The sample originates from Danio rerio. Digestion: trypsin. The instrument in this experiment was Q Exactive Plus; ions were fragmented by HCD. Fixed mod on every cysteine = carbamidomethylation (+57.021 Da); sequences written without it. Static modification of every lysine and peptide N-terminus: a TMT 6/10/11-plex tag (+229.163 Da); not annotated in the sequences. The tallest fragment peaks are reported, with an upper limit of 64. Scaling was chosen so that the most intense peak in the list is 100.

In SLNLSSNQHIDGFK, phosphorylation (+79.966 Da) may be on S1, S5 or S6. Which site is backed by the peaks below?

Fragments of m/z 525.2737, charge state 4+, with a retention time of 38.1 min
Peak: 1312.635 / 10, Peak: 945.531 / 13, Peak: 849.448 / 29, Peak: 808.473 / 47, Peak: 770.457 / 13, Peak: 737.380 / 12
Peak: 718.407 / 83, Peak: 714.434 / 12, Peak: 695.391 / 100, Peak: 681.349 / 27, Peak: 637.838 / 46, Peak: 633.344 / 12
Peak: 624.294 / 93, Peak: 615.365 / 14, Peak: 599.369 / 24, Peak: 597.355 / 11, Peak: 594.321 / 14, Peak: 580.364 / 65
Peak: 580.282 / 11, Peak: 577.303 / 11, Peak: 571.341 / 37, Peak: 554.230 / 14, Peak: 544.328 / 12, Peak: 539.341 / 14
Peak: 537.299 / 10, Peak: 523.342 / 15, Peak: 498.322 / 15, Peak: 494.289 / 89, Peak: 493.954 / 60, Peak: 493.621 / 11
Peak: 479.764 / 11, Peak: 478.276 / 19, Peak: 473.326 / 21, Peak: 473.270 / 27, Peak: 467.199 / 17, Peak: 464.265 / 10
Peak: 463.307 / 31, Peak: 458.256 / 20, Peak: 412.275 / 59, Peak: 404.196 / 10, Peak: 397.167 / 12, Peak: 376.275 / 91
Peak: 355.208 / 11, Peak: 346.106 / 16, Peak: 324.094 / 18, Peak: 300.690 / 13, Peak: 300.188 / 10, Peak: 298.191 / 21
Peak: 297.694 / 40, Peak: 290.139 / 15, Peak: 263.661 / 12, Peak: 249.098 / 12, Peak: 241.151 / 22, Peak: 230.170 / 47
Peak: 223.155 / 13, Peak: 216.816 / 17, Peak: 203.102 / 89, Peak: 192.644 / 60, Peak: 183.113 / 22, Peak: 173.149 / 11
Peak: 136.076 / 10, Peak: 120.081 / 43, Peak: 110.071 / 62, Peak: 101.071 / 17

The modification is placed on S1, which gives S[Phospho]LNLSSNQHIDGFK. The evidence from b1 at 397.167, b3 at 624.294 and y10²⁺ at 681.349 fits S1 and not S5. The ions b3 at 624.294, y9²⁺ at 637.838 and y10²⁺ at 681.349 fit S1 and not S6.

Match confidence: secure, 99%
Identified fragments:
101.071 imm Q
110.071 imm H
120.081 imm F
230.170 intact tag
376.275 y1
397.167 b1
412.275 b2-H3PO4
464.265 y6-H2O²⁺
467.199 internal SNQH
473.270 y6²⁺
523.342 y2
537.299 y7²⁺
580.364 y3
594.321 y8²⁺
624.294 b3
637.838 y9²⁺
681.349 y10²⁺
695.391 y4
737.380 b4
808.473 y5
945.531 y6